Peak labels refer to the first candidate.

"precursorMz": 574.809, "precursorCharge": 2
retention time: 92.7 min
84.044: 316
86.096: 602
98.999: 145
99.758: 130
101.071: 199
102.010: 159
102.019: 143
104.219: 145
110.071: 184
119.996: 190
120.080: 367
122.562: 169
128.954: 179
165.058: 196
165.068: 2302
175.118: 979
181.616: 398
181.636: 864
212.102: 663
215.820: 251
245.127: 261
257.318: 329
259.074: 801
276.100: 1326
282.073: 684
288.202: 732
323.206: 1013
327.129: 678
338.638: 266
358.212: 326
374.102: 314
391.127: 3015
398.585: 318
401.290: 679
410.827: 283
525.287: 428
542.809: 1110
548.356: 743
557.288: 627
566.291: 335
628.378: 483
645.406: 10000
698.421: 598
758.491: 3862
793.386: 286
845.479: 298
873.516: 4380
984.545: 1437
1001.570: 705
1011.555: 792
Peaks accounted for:
- 84.044: imm Q-17
- 86.096: imm L/I
- 101.071: imm Q
- 120.080: imm F
- 175.118: y1
- 212.102: b2-64
- 245.127: internal PF
- 259.074: b2-17
- 276.100: b2
- 288.202: y2
- 323.206: y5^2
- 327.129: b3-64
- 358.212: internal LPF
- 374.102: b3-17
- 391.127: b3
- 401.290: y3
- 542.809: precursor-64^2
- 548.356: y4
- 566.291: precursor-17^2
- 628.378: y5-17
- 645.406: y5
- 758.491: y6
- 873.516: y7
- 984.545: y8-17
- 1001.570: y8
Possible identities:
1) M[+15.9949]QDLPFLLR	99%
Molecular formula: C52H85N13O14S
Calculated mass: 1147.6060 Da
Explained intensity: 77%
Bond coverage: 8 of 8
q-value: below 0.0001
Order not shown by the fragments: none

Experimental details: Species of origin: Arabidopsis thaliana. Recorded for this sample: genotype: DCS1 overexpression (YFP tag); treatment: immunoprecipitation bait DCS1 (YFP tag). The digesting enzyme was trypsin. MS/MS on Orbitrap Fusion, fragmentation by HCD.